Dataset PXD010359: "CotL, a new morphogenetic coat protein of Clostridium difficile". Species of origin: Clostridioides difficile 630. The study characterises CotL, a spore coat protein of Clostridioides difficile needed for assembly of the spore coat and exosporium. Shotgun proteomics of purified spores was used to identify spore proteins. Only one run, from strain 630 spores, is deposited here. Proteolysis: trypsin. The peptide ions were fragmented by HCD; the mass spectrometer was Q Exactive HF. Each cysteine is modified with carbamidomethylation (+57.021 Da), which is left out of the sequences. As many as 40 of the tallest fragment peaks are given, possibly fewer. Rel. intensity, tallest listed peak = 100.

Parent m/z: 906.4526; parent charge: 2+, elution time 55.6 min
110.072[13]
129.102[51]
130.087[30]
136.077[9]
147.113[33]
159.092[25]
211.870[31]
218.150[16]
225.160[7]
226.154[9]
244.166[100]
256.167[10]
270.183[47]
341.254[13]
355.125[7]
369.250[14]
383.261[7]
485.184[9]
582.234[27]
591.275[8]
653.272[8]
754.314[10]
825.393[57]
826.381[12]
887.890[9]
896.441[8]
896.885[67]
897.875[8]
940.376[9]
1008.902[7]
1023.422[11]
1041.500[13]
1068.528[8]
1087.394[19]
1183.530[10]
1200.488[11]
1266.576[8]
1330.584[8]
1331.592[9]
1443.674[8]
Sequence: LGVVLM[+15.9949]DATAPHTMDPK, 99%
Modifications: oxidation on M6
Elemental formula: C78H130N20O25S2
Error: -2.8 ppm
Share of listed intensity explained: 63%
Cleavages seen: 10 of 16
Species: Clostridioides difficile
Neutral mass: 1810.891 Da
Fragment assignments: 244.17 y_2; 825.39 y_7; 129.10 y_1-H2O; 270.18 b_3; 147.11 y_1; 130.09 y_1-NH3; 582.23 PHTMD internal; 369.25 b_4; 341.25 a_4; 110.07 immonium H; 1183.53 y_11; 256.17 GVV internal; 485.18 HTMD internal; 226.15 y_2-H2O; 1331.59 y_12 M+1; 591.28 y_5; 1266.58 y_12-CH4SO; 1443.67 y_13; 896.44 y_8; 1330.58 y_12; 1068.53 y_10